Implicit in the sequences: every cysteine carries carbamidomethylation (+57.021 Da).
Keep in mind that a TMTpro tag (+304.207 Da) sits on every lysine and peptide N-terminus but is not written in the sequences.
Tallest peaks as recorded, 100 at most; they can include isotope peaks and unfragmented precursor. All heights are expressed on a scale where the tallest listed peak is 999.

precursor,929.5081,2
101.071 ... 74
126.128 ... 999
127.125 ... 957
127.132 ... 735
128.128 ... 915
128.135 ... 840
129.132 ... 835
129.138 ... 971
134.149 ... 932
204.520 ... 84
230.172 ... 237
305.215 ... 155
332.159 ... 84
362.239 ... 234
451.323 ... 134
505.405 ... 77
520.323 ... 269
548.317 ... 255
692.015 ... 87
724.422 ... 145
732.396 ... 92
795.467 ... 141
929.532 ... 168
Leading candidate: GWPSPYAASGEK
Posterior probability: 99%
Theoretical neutral mass: 1856.9918 Da | Precursor mass error: +5.3 ppm | Precursor neutral mass: 1857.002 Da | Stretches of unproven order: P3-S4, P5-A7, S9-E11
Fragment assignments: 451.323 -> y1, 724.422 -> y4, 795.467 -> y5, 362.239 -> b1, 548.317 -> b2, 732.396 -> b4, 520.323 -> a2, 305.215 -> intact tag, 126.128 -> tag reporter, 127.125 -> tag reporter, 127.132 -> tag reporter, 128.128 -> tag reporter, 128.135 -> tag reporter, 129.132 -> tag reporter, 129.138 -> tag reporter, 134.149 -> tag reporter

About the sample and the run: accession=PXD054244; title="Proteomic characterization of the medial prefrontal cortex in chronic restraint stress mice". Species: Mus musculus. Conditions of this sample: material: medial prefrontal cortex. The digesting enzyme was trypsin. Mass spectrometer: Orbitrap Fusion Lumos.